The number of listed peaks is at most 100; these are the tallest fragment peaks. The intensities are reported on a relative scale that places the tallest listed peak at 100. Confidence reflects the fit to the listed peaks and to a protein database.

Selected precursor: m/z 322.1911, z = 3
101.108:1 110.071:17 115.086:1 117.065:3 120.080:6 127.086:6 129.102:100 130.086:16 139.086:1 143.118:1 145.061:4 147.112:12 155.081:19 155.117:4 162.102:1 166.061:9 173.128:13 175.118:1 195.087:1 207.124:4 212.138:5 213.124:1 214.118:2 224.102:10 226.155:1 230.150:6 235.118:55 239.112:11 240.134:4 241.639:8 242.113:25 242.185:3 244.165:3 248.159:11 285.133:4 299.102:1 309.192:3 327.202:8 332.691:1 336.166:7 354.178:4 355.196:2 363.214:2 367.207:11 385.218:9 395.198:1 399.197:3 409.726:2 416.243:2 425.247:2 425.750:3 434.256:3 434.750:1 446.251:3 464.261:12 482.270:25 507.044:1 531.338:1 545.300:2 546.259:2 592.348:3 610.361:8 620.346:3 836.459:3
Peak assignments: {"y1-H2O": 129.102, "int PH": 235.118, "y4": 482.270, "b3": 242.113, "b2": 155.081, "immonium H": 110.071, "y1-NH3": 130.086, "y1": 147.112, "y4-H2O": 464.261, "y3-H2O": 367.207, "int HT": 239.112, "y2": 248.159, "b3-H2O": 224.102, "y3": 385.218, "a4": 327.202, "y4++": 241.639, "y5": 610.361, "int PHT": 336.166, "a2": 127.086, "y2-H2O": 230.150, "int PH-CO": 207.124, "int GS": 145.061, "int GS-CO": 117.065, "y8++": 434.256, "int IK": 242.185, "y5-H2O": 592.348, "a3": 214.118, "int KPH": 363.214, "y8-H2O++": 425.247, "b4": 355.196, "b8++": 409.726, "int KP": 226.155, "immonium K": 101.108}
Interpretation: PGSIKPHTK
Chance of being right: 99%
Modifications: none
Intensity explained: 82%
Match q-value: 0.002
Neutral mass: 963.551 Da
Stretches of unproven order: none

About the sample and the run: Peptides were produced with trypsin as the protease. Recorded on Q Exactive. These are deconvoluted peaks, so an ion of higher charge, the precursor included, can appear at its 1+ m/z.